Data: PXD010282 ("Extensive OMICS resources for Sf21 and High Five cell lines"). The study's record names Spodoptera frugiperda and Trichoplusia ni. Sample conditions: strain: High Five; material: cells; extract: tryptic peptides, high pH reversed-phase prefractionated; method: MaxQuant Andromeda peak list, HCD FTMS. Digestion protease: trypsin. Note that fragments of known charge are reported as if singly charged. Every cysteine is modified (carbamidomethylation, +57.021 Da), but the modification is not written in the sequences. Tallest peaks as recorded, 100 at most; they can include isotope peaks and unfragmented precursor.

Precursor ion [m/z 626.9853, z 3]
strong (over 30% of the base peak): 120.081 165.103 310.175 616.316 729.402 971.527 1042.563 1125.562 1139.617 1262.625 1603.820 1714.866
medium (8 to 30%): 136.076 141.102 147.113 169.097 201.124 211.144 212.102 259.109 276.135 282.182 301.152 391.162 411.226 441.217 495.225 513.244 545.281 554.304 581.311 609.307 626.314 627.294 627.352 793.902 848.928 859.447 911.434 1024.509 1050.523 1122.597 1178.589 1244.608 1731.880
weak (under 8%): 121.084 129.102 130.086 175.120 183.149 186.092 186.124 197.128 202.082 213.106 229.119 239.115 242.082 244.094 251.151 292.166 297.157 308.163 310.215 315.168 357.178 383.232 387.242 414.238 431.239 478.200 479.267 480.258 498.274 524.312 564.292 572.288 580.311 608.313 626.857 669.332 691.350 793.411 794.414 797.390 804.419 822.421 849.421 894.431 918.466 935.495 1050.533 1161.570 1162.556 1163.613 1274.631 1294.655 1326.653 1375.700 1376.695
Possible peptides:
#1 FQDILHTLNQDIMYK 99%
Mods: none; Elemental formula: C85H131N21O25S; Calculated mass: 1877.9346 Da; Mass error: -0.3 ppm; Intensity explained: 44%; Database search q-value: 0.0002
Annotated peaks: 147.113 -> y1, 310.175 -> y2, 441.217 -> y3, 554.304 -> y4, 669.332 -> y5, 797.390 -> y6, 911.434 -> y7, 1024.509 -> y8, 1125.562 -> y9, 1262.625 -> y10, 1375.700 -> y11, 1603.820 -> y13, 1731.880 -> y14, 276.135 -> b2, 391.162 -> b3, 129.102 -> y1-18, 130.086 -> y1-17, 292.166 -> y2-18, 1244.608 -> y10-18, 793.411 -> y13-18(2+), 793.902 -> y13-17(2+), 1714.866 -> y14-17, 259.109 -> b2-17, 201.124 -> int. DI-28, 229.119 -> int. DI, 239.115 -> int. HT, 244.094 -> int. QD, 251.151 -> int. LH, 357.178 -> int. QDI, 120.081 -> immonium F, 136.076 -> immonium Y, 121.084 -> immonium F isotope, 1376.695 -> y11 isotope